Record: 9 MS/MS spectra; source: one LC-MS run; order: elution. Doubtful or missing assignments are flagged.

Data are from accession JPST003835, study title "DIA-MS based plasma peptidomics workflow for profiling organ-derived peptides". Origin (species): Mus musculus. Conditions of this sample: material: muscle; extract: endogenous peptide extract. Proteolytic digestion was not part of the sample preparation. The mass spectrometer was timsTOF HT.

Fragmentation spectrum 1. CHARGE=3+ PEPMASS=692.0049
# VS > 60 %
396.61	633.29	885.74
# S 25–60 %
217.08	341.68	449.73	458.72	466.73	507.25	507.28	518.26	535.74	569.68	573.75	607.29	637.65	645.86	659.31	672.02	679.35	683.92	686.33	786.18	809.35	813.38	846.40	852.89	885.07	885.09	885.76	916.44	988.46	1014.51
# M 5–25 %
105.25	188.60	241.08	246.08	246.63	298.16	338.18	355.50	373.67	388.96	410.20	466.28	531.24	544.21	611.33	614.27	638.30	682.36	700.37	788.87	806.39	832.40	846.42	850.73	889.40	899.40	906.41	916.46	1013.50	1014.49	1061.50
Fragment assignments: 338.18 = y_2 +RY, 466.28 = y_3 +K, 298.16 = y_4(2+) +E, 682.36 = y_5 +S, 341.68 = y_5(2+), 916.46 = y_7 +AY, 1013.50 = y_8 +P, 507.25 = y_8(2+), 852.89 = y_14(2+), 466.73 = b_9(2+), 1061.50 = b_10 +E, 531.24 = b_10(2+), 449.73 = y_7-H2O(2+), 611.33 = b_6-H2O, 813.38 = b_8-H2O, 686.33 = parent-NH3(3+)
Candidates:
1. VGVNKMDSTEPAYSEKRY | 0.90
Mass error: +4.4 ppm; Order not fixed by the main ion series: V1-N4, K5-T9, A12-Y13, R17-Y18

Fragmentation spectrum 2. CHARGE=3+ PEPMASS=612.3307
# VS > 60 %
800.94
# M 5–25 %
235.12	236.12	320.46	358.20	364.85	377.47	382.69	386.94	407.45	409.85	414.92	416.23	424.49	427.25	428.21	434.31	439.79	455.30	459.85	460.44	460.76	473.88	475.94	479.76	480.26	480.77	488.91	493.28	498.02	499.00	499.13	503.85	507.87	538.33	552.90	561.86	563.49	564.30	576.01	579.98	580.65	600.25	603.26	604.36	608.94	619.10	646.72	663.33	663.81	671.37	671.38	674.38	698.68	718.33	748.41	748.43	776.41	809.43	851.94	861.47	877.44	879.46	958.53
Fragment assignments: 604.36 = y_5, 861.47 = y_7 +EQ, 958.53 = y_8 +P, 479.76 = y_8(2+), 800.94 = y_14(2+), 579.98 = y_15(3+) +H, 235.12 = b_2 +PH, 663.33 = b_6, 776.41 = b_7 +L, 877.44 = b_8 +T, 358.20 = y_6-NH3(2+), 748.41 = a_7
Candidates:
1. PHPYPALTPEQKKELS | 0.90
Mass error: +4.2 ppm; Order not fixed by the main ion series: P3-A6, E10-Q11, K12-S16

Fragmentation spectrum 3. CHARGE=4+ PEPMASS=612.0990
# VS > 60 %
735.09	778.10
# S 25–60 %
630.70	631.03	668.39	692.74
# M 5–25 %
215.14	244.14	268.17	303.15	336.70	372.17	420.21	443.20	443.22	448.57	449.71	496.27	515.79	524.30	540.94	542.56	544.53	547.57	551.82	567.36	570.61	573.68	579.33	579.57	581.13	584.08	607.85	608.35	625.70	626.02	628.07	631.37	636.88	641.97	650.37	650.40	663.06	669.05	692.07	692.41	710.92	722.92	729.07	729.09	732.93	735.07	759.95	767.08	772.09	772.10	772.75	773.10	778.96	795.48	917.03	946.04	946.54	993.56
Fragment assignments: 636.88 = y_11(2+), 759.95 = y_13(2+) +VF, 795.48 = y_14(2+) +A, 917.03 = y_16(2+) +DK, 630.70 = y_17(3+) +G, 668.39 = y_18(3+) +L, 692.07 = y_19(3+) +A, 735.09 = y_20(3+) +E, 778.10 = y_21(3+) +E, 372.17 = b_3 +IEE, 443.22 = b_4 +A, 767.08 = b_21(3+), 993.56 = y_18-NH3(2+), 420.21 = b_8-NH3(2+), 215.14 = a_2, 607.85 = parent-NH3(4+), 631.03 = y_17(3+) iso1
Candidates:
1. IEEALGDKAVFAGRKFRNPKAK | 0.90
Mass error: +0.7 ppm; Order not fixed by the main ion series: D7-K8, V10-F11, A12-A21

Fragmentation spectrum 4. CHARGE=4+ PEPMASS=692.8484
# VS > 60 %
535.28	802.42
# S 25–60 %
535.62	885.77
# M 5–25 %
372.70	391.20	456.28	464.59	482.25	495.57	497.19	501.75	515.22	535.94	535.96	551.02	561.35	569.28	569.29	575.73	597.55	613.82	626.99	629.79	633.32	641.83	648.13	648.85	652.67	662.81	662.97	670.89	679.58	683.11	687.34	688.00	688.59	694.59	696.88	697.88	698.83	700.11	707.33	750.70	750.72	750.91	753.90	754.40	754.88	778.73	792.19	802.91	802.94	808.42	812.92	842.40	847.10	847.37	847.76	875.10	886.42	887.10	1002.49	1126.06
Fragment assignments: 561.35 = y_5, 464.59 = y_12(3+), 753.90 = y_13(2+) +D, 802.42 = y_14(2+) +P, 535.28 = y_14(3+), 750.70 = y_19(3+), 847.76 = y_21(3+) +YK, 885.77 = y_22(3+) +N, 391.20 = b_3 +LNY, 372.70 = b_6(2+) +KPQ, 1002.49 = b_8 +EE, 501.75 = b_8(2+), 569.29 = b_14(3+), 688.59 = parent-NH3(4+), 497.19 = internal NNHM, 754.40 = y_13(2+) iso1
Candidates:
1. LNYKPQEEYPDLSKHNNHMAKVL | 0.95
Mass error: -3.9 ppm; Order not fixed by the main ion series: P5-Q6, L12-K14, H15-H18, M19-L23

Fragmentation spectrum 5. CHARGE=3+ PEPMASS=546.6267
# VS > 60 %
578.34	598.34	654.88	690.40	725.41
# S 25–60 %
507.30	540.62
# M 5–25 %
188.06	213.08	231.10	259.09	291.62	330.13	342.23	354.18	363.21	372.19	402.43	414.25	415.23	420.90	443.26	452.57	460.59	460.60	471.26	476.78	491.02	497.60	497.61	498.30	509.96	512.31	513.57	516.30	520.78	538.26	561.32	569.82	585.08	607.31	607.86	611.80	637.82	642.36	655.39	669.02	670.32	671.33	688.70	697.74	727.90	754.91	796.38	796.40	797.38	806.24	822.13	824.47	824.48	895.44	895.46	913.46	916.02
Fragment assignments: 507.30 = y_4, 578.34 = y_5 +A, 725.41 = y_6 +F, 363.21 = y_6(2+), 824.48 = y_7 +V, 512.31 = y_9(2+) +KA, 569.82 = y_10(2+) +D, 598.34 = y_11(2+) +G, 654.88 = y_12(2+) +L, 690.40 = y_13(2+) +A, 460.60 = y_13(3+), 754.91 = y_14(2+) +E, 259.09 = b_2 +EE, 330.13 = b_3 +A, 372.19 = b_7(2+), 913.46 = b_9 +AV, 561.32 = y_5-NH3, 796.38 = b_8-H2O, 797.38 = b_8-NH3, 895.46 = b_9-H2O, 727.90 = b_14-H2O(2+), 231.10 = a_2, 540.62 = parent-H2O(3+), 342.23 = internal GRK
Candidates:
1. EEALGDKAVFAGRKF | 0.99
Mass error: +0.6 ppm; Order not fixed by the main ion series: G12-F15

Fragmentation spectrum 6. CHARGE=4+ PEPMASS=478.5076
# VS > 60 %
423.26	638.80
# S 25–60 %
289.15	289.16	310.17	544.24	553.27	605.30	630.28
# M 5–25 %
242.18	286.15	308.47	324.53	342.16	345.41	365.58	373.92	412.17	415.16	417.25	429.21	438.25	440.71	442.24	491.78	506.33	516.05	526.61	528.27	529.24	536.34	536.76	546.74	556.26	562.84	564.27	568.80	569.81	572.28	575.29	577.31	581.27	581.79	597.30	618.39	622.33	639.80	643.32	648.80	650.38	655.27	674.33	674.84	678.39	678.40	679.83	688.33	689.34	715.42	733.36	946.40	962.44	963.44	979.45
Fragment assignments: 310.17 = y_2 +KY, 423.26 = y_3 +L, 536.34 = y_4 +I, 442.24 = b_4, 605.30 = b_5 +Y, 733.36 = b_6 +Q, 962.44 = b_8 +DN, 638.80 = b_11(2+) +KAD, 688.33 = b_12(2+) +V, 577.31 = b_15(3+) +ILK, 618.39 = y_5-NH3, 536.76 = b_9-H2O(2+), 572.28 = b_10-H2O(2+), 630.28 = b_11-NH3(2+), 679.83 = b_12-NH3(2+), 429.21 = internal DNKA, 963.44 = b_8 iso1
Candidates:
1. GLRDYQDNKADVILKY | 0.99
Mass error: +6.0 ppm; Order not fixed by the main ion series: G1-D4, D7-N8, K9-D11

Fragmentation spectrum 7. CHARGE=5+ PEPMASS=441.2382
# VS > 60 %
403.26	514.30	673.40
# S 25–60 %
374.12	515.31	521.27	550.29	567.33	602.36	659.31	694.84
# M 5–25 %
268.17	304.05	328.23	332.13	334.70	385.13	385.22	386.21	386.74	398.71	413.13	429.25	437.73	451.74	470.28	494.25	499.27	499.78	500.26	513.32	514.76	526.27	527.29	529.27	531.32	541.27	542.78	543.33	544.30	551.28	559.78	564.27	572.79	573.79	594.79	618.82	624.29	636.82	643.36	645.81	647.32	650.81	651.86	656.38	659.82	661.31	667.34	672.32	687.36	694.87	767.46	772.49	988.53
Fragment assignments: 403.26 = y_4, 531.32 = y_5 +Q, 602.36 = y_6 +A, 673.40 = y_7 +A, 386.74 = y_8(2+) +V, 651.86 = y_13(2+), 514.76 = b_9(2+), 550.29 = b_10(2+) +A, 328.23 = y_3-H2O, 514.30 = y_5-NH3, 656.38 = y_7-NH3, 643.36 = y_13-NH3(2+), 332.13 = internal AME, 374.12 = internal DEE, 385.22 = internal AQGK
Candidates:
1. LGDEETVRKAMEAVAAQGKAK | 0.90
Mass error: +3.3 ppm; Order not fixed by the main ion series: L1-R8, M11-A13, G18-K21

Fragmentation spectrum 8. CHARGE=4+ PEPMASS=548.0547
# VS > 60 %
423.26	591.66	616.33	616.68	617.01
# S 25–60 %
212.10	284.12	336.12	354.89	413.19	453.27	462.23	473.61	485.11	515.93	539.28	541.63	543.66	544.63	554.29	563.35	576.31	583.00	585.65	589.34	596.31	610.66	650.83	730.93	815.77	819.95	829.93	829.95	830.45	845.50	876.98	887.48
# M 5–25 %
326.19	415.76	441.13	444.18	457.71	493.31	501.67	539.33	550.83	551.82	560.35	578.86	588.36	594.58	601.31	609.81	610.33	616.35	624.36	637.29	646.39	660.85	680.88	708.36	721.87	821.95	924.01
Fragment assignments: 646.39 = y_6, 845.50 = y_8 +KA, 423.26 = y_8(2+), 924.01 = y_17(2+), 616.33 = y_17(3+)
Candidates:
1. ASAIPEGQFIDSKKASEKLLG | 0.60

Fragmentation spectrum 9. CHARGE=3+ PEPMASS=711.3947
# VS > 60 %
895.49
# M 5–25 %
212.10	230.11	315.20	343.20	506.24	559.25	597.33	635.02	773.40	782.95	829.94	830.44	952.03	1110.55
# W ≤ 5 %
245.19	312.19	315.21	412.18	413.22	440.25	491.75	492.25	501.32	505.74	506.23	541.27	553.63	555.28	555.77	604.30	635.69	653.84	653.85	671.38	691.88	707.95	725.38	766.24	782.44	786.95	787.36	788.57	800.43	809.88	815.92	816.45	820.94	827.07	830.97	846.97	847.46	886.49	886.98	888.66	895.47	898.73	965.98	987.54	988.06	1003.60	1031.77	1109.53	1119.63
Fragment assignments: 245.19 = y_2 +LL, 1003.60 = y_9, 782.44 = y_14(2+), 846.97 = y_15(2+) +E, 895.49 = y_16(2+) +P, 952.03 = y_17(2+) +I, 635.02 = y_17(3+), 987.54 = y_18(2+) +A, 230.11 = b_3 +ASA, 343.20 = b_4 +I, 440.25 = b_5 +P, 815.92 = b_16(2+), 886.49 = y_16-H2O(2+), 886.98 = y_16-NH3(2+), 212.10 = b_3-H2O, 315.20 = a_4, 412.18 = internal PEGQ, 559.25 = internal PEGQF
Candidates:
1. ASAIPEGQFIDSKKASEKLL | 0.90
Mass error: +4.6 ppm; Order not fixed by the main ion series: A1-S2, G7-D11, S12-S16, E17-K18